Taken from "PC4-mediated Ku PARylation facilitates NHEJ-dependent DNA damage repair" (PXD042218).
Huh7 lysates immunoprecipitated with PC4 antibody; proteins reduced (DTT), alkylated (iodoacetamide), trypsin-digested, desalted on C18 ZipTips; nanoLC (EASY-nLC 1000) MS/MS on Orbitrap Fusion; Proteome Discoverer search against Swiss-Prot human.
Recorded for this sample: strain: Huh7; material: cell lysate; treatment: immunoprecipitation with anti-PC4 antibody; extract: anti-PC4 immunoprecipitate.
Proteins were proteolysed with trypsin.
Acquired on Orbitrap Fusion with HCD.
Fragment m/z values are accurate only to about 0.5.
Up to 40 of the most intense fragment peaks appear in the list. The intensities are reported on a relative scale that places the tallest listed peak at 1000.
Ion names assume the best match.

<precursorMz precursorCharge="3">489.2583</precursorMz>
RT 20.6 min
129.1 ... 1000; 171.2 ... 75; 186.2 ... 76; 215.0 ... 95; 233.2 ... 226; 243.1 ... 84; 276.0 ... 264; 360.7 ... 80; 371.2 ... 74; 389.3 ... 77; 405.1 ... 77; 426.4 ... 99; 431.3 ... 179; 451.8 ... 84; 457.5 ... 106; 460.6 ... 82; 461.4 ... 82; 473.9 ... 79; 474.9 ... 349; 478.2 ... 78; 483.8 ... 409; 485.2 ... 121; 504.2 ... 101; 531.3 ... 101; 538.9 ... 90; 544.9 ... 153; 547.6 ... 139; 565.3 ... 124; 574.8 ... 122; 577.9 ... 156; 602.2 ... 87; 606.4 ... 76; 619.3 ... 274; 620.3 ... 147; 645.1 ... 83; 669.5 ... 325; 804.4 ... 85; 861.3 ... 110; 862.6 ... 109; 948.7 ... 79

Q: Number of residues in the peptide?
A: Its length is 13 residues.

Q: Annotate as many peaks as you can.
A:
| m/z | ion |
|---|---|
| 405.1 | y3 |
| 504.2 | y4 |
| 619.3 | y5 |
| 804.4 | y7 |
| 861.3 | y8 |
| 431.3 | y8 2+ |
| 474.9 | y9 2+ |
| 669.5 | y12 2+ |
| 389.3 | b3 |
| 531.3 | b10 2+ |
| 602.2 | y5-NH3 |
| 371.2 | b3-H2O |
| 276.0 | y2 or b2 |
| 620.3 | y5 M+1 |

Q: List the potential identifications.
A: KFLESGGKDVETR [near certain, 99%]

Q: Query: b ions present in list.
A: b3 and b10.

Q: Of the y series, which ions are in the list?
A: y3, y4, y5, y7, y8, y9 and y12.